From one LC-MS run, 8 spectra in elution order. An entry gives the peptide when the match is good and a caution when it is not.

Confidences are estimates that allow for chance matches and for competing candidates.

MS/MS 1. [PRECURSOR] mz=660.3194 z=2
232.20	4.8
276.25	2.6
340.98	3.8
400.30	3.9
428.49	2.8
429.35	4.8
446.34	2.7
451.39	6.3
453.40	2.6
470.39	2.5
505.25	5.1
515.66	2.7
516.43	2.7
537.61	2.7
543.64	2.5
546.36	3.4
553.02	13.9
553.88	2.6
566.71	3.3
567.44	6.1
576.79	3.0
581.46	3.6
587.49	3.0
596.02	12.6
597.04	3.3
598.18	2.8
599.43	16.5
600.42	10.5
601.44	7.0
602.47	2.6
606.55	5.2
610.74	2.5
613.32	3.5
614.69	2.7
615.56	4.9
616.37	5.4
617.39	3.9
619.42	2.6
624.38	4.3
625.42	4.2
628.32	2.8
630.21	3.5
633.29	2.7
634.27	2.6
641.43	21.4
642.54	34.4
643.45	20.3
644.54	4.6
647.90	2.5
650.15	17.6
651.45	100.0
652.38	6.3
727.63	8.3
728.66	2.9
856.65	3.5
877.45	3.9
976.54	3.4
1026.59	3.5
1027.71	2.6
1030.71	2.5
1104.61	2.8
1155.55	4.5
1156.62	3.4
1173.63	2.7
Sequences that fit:
1. EC[+57.0215]C[+71.0371]EKPLLEK (fairly confident)
Modified residues: carbamidomethylation on C2 and propionamide on C3 | Calculated mass: 1318.6261 Da | Precursor error: -1.4 ppm | Intensity explained: 36% | Order not shown by the fragments: C2-C3, P6-L8, E9-K10
Peak assignments: 276.25 -> y2; 599.43 -> y5; 727.63 -> y6; 856.65 -> y7; 596.02 -> y9²⁺; 581.46 -> y5-H2O; 1026.59 -> b8-H2O; 1155.55 -> b9-H2O; 651.45 -> parent-H2O²⁺; 728.66 -> y6 M+1; 1027.71 -> b8-H2O M+1

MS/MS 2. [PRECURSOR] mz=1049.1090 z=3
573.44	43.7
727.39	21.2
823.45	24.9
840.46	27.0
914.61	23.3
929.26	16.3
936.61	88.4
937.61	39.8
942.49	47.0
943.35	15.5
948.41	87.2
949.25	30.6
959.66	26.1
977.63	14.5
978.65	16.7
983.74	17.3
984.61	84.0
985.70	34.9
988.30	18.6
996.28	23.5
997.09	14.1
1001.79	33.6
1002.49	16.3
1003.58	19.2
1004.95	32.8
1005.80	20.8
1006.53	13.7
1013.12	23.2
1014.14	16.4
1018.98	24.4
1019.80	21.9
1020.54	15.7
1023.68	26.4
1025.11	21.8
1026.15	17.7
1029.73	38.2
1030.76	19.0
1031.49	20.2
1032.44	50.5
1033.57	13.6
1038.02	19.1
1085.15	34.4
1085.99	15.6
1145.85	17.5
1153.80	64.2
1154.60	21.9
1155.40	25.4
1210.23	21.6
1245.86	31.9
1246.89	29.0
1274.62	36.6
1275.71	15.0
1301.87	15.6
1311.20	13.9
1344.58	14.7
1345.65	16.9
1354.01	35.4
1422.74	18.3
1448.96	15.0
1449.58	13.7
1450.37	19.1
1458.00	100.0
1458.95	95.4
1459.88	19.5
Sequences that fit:
1. C[+57.0215]E[+14.0157]HSQALHC[+57.0215]HPEAC[+57.0215]GPDATC[+57.0215]VNRPDGR (doubtful)
Peak assignments: 573.44 -> y10²⁺; 936.61 -> y17²⁺; 1004.95 -> y18²⁺; 1085.15 -> y19²⁺; 1153.80 -> y20²⁺; 1210.23 -> y21²⁺; 1245.86 -> y22²⁺; 948.41 -> y25³⁺; 727.39 -> b6; 840.46 -> b7; 1274.62 -> b10; 1458.00 -> b25²⁺; 823.45 -> y15²⁺ or b7-NH3; 1275.71 -> b10 M+1

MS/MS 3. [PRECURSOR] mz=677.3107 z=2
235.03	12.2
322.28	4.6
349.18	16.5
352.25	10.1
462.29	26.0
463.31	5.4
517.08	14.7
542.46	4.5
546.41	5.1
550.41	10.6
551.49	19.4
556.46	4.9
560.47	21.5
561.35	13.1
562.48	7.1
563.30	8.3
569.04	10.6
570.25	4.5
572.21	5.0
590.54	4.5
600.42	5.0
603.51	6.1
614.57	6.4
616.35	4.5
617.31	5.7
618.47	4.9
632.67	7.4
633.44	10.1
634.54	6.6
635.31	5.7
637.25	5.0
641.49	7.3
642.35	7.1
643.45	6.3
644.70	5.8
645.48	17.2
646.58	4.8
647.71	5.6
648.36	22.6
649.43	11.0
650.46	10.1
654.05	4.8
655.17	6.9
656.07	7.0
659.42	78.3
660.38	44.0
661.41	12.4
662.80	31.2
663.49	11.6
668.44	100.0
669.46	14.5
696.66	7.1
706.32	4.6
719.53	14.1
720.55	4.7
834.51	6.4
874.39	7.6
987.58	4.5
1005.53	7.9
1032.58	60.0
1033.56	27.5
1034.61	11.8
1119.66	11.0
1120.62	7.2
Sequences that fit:
1. M[+15.9949]SSPTDASVIC[+71.0371]R (leaning)
Peak assignments: 349.18 -> y2; 462.29 -> y3; 561.35 -> y4; 648.36 -> y5; 719.53 -> y6; 834.51 -> y7; 1032.58 -> y9; 517.08 -> y9²⁺; 1119.66 -> y10; 560.47 -> y10²⁺; 235.03 -> b2; 322.28 -> b3; 635.31 -> b6; 706.32 -> b7; 1005.53 -> b10; 551.49 -> y10-H2O²⁺; 617.31 -> b6-H2O; 874.39 -> b9-H2O; 987.58 -> b10-H2O; 668.44 -> parent-H2O²⁺; 463.31 -> y3 M+1; 649.43 -> y5 M+1; 720.55 -> y6 M+1; 1033.56 -> y9 M+1; 1120.62 -> y10 M+1

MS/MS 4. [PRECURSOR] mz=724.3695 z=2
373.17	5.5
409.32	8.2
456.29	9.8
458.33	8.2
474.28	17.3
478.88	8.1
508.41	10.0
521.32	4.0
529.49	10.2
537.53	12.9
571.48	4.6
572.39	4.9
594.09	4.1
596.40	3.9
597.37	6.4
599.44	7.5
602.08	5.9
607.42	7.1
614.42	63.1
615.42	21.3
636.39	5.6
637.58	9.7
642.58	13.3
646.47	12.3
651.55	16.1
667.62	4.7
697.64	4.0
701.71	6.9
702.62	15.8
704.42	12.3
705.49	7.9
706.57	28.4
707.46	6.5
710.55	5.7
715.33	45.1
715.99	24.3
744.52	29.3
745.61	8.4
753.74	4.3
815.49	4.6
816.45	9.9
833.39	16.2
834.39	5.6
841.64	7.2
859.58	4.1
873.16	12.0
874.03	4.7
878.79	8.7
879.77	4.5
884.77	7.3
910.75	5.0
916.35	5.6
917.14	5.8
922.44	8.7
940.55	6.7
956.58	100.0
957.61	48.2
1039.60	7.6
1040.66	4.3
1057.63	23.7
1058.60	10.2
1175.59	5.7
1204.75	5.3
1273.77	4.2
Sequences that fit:
1. [+27.9949]-KSFTPDHVVYAR (fairly confident)
Modified residues: formylation on the N-terminus | Calculated mass: 1446.7256 Da | Precursor error: -0.8 ppm | Intensity explained: 49% | Order not shown by the fragments: Y10-R12
Peak assignments: 409.32 -> y3; 508.41 -> y4; 607.42 -> y5; 744.52 -> y6; 859.58 -> y7; 956.58 -> y8; 478.88 -> y8²⁺; 1057.63 -> y9; 529.49 -> y9²⁺; 1204.75 -> y10; 646.47 -> y11²⁺; 704.42 -> b6; 940.55 -> b8; 373.17 -> b3-H2O; 474.28 -> b4-H2O; 571.48 -> b5-H2O; 572.39 -> b5-NH3; 922.44 -> b8-H2O; 637.58 -> b11²⁺ or y11-H2O²⁺; 715.33 -> parent-H2O²⁺; 745.61 -> y6 M+1; 957.61 -> y8 M+1; 1058.60 -> y9 M+1

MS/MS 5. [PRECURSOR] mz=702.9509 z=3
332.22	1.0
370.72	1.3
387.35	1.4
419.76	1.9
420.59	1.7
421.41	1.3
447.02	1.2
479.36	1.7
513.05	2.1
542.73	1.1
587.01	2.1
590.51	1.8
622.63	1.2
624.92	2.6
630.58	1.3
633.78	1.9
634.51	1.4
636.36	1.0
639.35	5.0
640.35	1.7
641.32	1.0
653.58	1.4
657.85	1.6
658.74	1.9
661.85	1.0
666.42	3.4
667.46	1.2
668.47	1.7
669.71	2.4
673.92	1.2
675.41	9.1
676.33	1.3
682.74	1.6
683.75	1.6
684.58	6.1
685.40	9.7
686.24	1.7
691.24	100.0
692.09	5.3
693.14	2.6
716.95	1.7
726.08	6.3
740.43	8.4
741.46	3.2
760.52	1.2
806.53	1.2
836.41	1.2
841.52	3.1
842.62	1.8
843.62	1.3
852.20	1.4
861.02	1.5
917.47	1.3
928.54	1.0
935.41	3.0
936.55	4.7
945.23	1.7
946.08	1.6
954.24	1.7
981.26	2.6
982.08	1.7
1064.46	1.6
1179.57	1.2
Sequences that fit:
1. SLGEC[+71.0371]C[+57.0215]DVEDSTTC[+57.0215]FNAK (leaning)
Peak assignments: 639.35 -> y5; 740.43 -> y6; 841.52 -> y7; 587.01 -> y10²⁺; 935.41 -> b8; 684.58 -> b12²⁺; 981.26 -> b17²⁺; 624.92 -> b11-H2O²⁺; 675.41 -> b12-H2O²⁺; 726.08 -> b13-H2O²⁺; 936.55 -> b16-H2O²⁺; 640.35 -> y5 M+1; 741.46 -> y6 M+1; 842.62 -> y7 M+1

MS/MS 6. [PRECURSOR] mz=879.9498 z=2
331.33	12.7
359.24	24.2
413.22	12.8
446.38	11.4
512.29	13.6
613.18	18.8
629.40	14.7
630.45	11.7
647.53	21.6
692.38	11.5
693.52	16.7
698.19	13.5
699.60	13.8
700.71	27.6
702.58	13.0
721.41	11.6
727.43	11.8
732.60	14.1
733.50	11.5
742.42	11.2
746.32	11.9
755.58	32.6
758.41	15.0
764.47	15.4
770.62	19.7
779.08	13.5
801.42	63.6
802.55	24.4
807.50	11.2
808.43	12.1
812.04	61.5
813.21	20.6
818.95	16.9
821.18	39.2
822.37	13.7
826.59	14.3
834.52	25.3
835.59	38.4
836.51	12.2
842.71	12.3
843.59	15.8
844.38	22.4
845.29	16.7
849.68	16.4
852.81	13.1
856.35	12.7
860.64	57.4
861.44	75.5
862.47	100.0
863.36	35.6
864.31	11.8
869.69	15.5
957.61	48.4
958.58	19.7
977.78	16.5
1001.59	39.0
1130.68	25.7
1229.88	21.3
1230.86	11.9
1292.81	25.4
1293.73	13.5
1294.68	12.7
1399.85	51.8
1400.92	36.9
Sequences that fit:
1. MGAVPVM[+15.9949]VPAQSQAGSLV with an M+1 precursor (tentative)
Peak assignments: 446.38 -> y5; 860.64 -> y9; 957.61 -> y10; 1399.85 -> y14; 359.24 -> b4; 801.42 -> b8; 331.33 -> a4; 802.55 -> b8 M+1; 958.58 -> y10 M+1; 1400.92 -> y14 M+1

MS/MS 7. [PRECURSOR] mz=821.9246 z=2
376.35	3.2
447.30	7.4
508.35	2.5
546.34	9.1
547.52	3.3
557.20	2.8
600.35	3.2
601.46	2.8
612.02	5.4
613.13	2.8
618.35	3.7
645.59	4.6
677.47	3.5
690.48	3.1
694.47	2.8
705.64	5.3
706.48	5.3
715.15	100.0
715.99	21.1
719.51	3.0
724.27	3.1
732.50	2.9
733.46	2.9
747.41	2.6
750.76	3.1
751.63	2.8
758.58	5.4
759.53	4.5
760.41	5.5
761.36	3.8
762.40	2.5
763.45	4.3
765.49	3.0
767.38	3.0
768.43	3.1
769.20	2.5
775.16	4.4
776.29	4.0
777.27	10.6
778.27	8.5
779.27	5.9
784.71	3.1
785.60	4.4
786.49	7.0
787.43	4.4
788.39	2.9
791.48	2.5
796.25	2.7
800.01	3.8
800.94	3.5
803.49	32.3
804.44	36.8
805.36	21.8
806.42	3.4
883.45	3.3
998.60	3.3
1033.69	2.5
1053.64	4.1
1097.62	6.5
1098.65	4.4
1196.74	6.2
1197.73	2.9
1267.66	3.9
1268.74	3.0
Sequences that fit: no reliable match

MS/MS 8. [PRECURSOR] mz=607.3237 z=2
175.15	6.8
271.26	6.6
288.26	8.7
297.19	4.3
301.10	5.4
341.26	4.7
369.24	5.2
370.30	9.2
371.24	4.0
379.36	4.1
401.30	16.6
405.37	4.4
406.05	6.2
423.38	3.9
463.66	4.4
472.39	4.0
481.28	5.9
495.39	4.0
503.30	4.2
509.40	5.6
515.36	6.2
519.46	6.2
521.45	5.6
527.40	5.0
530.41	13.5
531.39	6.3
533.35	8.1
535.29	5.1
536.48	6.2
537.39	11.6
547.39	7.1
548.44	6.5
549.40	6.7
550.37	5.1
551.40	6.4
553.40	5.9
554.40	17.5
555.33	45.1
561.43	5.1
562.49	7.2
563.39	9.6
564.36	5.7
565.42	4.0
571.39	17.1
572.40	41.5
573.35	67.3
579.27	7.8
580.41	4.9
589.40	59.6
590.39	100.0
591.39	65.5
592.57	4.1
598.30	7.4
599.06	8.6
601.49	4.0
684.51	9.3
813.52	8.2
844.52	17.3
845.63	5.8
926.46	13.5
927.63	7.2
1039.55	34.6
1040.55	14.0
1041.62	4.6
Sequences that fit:
1. [+27.9949]-LEVNEAELLR (fairly confident)
Modified residues: formylation on the N-terminus | Calculated mass: 1212.6350 Da | Precursor error: -1.8 ppm | Intensity explained: 22% | Order not shown by the fragments: L1-E2, N4-E5
Peak assignments: 175.15 -> y1; 288.26 -> y2; 401.30 -> y3; 530.41 -> y4; 601.49 -> y5; 844.52 -> y7; 472.39 -> y8²⁺; 370.30 -> b3; 684.51 -> b6; 813.52 -> b7; 926.46 -> b8; 1039.55 -> b9; 531.39 -> y4 M+1; 845.63 -> y7 M+1; 927.63 -> b8 M+1; 1040.55 -> b9 M+1

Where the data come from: Organism(s): Homo sapiens. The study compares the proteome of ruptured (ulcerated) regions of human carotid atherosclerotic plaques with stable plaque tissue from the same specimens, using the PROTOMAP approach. The sample: material: carotid atherosclerotic plaque tissue; clinical group: carotid atherosclerosis; method: SDS-PAGE in-gel tryptic digest, label-free LC-MS/MS; fraction: gel band 10. Proteins were proteolysed with trypsin. Frag. method: CID. Low-resolution MS/MS; allow 0.5 m/z on fragment masses.